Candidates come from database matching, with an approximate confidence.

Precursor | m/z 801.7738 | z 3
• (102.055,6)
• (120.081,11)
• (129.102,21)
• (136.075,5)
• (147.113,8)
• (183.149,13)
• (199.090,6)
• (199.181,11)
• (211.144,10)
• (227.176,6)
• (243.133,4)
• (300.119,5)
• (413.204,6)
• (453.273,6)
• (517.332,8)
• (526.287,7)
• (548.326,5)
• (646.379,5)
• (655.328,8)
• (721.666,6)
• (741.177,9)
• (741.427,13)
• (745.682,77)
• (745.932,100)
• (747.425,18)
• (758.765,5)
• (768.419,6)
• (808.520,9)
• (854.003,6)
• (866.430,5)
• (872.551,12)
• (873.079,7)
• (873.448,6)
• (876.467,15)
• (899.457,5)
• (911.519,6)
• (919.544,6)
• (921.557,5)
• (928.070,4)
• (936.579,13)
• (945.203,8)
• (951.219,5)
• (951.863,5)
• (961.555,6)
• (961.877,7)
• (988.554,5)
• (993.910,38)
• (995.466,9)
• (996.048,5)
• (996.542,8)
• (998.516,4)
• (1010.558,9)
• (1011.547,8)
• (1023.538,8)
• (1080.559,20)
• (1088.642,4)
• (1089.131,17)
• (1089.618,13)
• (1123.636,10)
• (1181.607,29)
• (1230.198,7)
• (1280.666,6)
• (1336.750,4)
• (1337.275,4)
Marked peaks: 102.055 immonium E | 120.081 immonium F | 129.102 y1-H2O | 147.113 y1 | 300.119 b3 | 413.204 b4 | 453.273 internal PLLE | 517.332 y5 | 526.287 b5 | 646.379 y6 | 655.328 b6 | 747.425 y7 | 768.419 b7 | 876.467 y8 | 996.048 y18^2 | 996.542 y18^2+i | 1010.558 b9 | 1023.538 y9 | 1080.559 y10 | 1123.636 b10 | 1181.607 y11 | 1280.666 y12
What it could be:
  SDPLLEIKNLVTGFETESGLLK (high)
Mods: none; Chemical formula: C108H179N25O36; Bonds covered: 15 of 21; Order taken from the database: S1-P3, K8-N9, S18-L21

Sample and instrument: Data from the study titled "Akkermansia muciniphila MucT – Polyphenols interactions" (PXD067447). The biological source of the sample is Akkermansia muciniphila ATCC BAA-835. Conditions of this sample: strain: MucT (ATCC BAA-835); material: cells; medium: basal medium; treatment: vehicle control; time: 12 h. Enzyme used for proteolysis: trypsin. Spectra were recorded on Orbitrap Exploris 480 using HCD fragmentation.